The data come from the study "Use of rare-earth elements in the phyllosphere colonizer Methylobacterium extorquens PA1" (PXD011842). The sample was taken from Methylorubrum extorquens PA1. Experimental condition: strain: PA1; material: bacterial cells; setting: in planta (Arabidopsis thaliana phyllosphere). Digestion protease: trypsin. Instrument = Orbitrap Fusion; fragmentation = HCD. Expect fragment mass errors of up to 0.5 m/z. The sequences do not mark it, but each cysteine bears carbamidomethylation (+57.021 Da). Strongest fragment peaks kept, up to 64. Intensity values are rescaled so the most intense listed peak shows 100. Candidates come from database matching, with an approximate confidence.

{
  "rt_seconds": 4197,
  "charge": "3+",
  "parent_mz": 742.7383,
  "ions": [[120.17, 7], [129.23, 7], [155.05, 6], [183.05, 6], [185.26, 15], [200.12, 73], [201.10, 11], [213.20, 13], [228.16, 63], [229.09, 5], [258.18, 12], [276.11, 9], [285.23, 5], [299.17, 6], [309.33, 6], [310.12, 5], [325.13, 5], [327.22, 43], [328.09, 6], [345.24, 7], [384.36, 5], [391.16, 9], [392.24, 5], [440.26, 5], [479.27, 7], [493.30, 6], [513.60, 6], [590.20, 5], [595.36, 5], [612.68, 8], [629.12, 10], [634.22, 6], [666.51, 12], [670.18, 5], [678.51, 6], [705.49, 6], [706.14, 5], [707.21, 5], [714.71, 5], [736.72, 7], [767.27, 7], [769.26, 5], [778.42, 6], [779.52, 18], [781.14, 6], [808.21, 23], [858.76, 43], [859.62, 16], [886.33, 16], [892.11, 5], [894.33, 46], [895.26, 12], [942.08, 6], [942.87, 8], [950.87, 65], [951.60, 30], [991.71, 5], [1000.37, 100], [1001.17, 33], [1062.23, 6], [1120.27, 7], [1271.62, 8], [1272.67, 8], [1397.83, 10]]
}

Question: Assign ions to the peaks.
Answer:
1000.37: y19(2+)
200.12: a2
950.87: y18(2+)
228.16: b2
894.33: y17(2+)
858.76: y16(2+)
327.22: b3
808.21: y15(2+)
779.52: y14(2+)
886.33: y8
258.18: y2-H2O
629.12: y11(2+)
276.11: y2
391.16: y3
736.72: prec-H2O(3+)
678.51: y12(2+)
493.30: b5-H2O
299.17: a3
440.26: b4
595.36: b6-NH3

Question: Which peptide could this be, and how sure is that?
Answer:
1. NIVIATGSDVTRLPGVEIDEK, probability 0.99

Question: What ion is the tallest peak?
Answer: Assignment for m/z 1000.37: y19(2+), i.e. the last 19 residues (VIATGSDVTRLPGVEIDEK), charge 2+.

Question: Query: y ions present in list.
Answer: y2, y3, y8, y11, y12, y14, y15, y16, y17, y18 and y19.

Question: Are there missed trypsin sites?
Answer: The count is 1, after R12.